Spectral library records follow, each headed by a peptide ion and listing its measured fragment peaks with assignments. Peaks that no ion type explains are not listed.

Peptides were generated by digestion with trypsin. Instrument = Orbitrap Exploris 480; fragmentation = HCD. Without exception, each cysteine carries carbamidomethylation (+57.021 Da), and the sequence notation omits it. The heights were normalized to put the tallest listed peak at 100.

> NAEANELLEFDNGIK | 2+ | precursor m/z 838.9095
102.055 33 imm. E
129.102 32 y(1)-18
147.113 26 y(1)
158.092 55 a(2)
186.087 100 b(2)
298.103 19 b(3)-17
315.130 75 b(3)
431.259 22 y(4)
546.287 20 y(5)
612.223 24 b(6)-17
693.356 47 y(6)
822.399 81 y(7)
935.482 95 y(8)
1048.567 59 y(9)
1177.613 28 y(10)
1362.694 44 y(12)
1363.692 44 y(12) iso1
How sure: confident, 99%

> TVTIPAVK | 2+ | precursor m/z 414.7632
129.102 5 y(1)-18
130.086 1 y(1)-17
147.113 3 y(1)
169.097 8 internal PA
173.128 100 a(2)
187.144 3 internal TI-28
201.123 18 b(2)
215.139 2 internal TI
246.181 6 y(2)
268.165 10 internal PAV
284.161 2 b(3)-18
302.170 2 b(3)
317.220 1 y(3)
355.233 1 y(7)-18^2
383.228 2 internal TIPA
396.261 1 y(4)-18
397.247 1 b(4)-18
405.757 2 precursor-18^2
527.356 4 y(5)
628.403 42 y(6)
727.472 2 y(7)
How sure: confident, 99%

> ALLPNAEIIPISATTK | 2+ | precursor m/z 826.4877
129.102 15 y(1)-18
147.113 19 y(1)
157.133 14 a(2)
185.128 41 b(2)
283.140 19 internal PNA
412.182 23 internal PNAE
525.266 24 internal PNAEI
677.882 100 y(13)^2
717.414 79 y(7)
734.425 22 y(14)^2
830.499 42 y(8)
943.583 32 y(9)
1072.625 28 y(10)
1143.661 23 y(11)
1257.704 14 y(12)
1354.758 52 y(13)
How sure: confident, 99%